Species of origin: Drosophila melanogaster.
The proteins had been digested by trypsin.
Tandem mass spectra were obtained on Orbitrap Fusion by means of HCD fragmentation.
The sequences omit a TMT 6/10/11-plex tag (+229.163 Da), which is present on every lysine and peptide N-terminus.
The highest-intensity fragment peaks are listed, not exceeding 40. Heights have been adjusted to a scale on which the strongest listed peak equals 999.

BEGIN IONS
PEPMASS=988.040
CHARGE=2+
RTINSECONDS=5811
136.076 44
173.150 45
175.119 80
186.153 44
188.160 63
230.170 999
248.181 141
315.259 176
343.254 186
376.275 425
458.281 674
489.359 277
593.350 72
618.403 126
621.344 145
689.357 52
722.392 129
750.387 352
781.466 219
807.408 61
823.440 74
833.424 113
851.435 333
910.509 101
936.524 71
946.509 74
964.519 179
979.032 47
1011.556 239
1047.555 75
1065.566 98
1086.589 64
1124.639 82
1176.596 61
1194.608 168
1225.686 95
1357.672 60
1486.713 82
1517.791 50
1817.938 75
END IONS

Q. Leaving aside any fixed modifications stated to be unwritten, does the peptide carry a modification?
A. Modifications to report: none.

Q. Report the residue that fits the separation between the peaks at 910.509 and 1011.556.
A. Taking the difference yields 101.047, in agreement with threonine (T), residue mass 101.048.

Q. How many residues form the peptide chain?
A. Residues: 12.

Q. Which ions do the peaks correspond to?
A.
- 136.076: imm(Y)
- 230.170: whole tag
- 315.259: a1
- 343.254: b1
- 376.275: y1
- 458.281: b2
- 489.359: y2
- 593.350: a3
- 618.403: y3
- 621.344: b3
- 722.392: a4
- 750.387: b4
- 781.466: y4
- 823.440: a5
- 833.424: b5-H2O
- 851.435: b5
- 910.509: y5
- 936.524: a6
- 946.509: b6-H2O
- 964.519: b6
- 979.032: precursor-H2O++
- 1011.556: y6
- 1047.555: b7-H2O
- 1065.566: b7
- 1124.639: y7
- 1176.596: b8-H2O
- 1194.608: b8
- 1225.686: y8
- 1357.672: b9
- 1486.713: b10
- 1517.791: y10

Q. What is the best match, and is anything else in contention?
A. LDYETITEYELK
Reliability: firm

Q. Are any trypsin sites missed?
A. None present.

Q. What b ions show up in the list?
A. b1, b2, b3, b4, b5, b6, b7, b8, b9 and b10.

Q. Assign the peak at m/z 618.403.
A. mz=618.403; ion=y3; description=the last 3 residues (ELK), charge 1+

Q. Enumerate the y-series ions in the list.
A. y1, y2, y3, y4, y5, y6, y7, y8 and y10.